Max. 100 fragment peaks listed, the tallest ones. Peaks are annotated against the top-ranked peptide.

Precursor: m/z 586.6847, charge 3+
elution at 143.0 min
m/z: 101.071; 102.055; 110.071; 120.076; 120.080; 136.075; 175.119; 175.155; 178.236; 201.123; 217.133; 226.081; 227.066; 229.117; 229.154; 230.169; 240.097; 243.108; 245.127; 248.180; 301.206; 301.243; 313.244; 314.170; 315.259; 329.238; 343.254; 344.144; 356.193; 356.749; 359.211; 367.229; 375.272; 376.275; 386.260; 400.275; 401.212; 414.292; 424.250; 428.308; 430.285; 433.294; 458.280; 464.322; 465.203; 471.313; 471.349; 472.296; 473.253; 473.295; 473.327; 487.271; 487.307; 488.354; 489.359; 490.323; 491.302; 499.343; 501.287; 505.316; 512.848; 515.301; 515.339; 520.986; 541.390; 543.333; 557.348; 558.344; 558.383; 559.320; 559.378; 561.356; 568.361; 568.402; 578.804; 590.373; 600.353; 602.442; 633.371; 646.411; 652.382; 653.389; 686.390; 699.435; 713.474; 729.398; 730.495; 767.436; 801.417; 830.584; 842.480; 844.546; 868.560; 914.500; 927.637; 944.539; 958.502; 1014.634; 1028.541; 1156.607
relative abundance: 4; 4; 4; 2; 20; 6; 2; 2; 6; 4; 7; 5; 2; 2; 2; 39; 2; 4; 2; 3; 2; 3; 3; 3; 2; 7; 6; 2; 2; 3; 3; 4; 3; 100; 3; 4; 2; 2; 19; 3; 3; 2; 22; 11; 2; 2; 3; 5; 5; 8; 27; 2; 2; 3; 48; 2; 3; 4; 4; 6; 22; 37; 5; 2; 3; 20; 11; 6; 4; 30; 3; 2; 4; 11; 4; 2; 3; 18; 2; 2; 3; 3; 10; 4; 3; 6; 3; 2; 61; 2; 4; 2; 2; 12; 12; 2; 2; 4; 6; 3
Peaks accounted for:
m/z 376.28: y1
m/z 489.36: y2
m/z 602.44: y3
m/z 730.50: y4
m/z 844.55: y5
m/z 359.21: b1
m/z 458.28: b2
m/z 557.35: b3
m/z 686.39: b4
m/z 801.42: b5
m/z 914.50: b6
m/z 1028.54: b7
m/z 1156.61: b8
m/z 471.35: y2-H2O
m/z 713.47: y4-NH3
m/z 430.29: a2
m/z 344.14: VED internal
m/z 356.19: INQ internal
m/z 101.07: Q immonium
m/z 102.06: E immonium
m/z 230.17: cleaved tag
Candidates:
- [TMT6plex]-EVVEDINQLLK[TMT6plex] (prob. 99%)
Modified residues: a TMT 6/10/11-plex tag on the N-terminus and a TMT 6/10/11-plex tag on K11
Theoretical neutral mass: 1757.0340 Da
Precursor error: -1.0 ppm
Organism: Felis catus
Neutral mass: 1757.032 Da

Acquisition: The sample under study is from Felis catus. Conditions of this sample: material: kidney cortex. Enzyme used for proteolysis: trypsin. Mass spectrometer used: Orbitrap Fusion Lumos.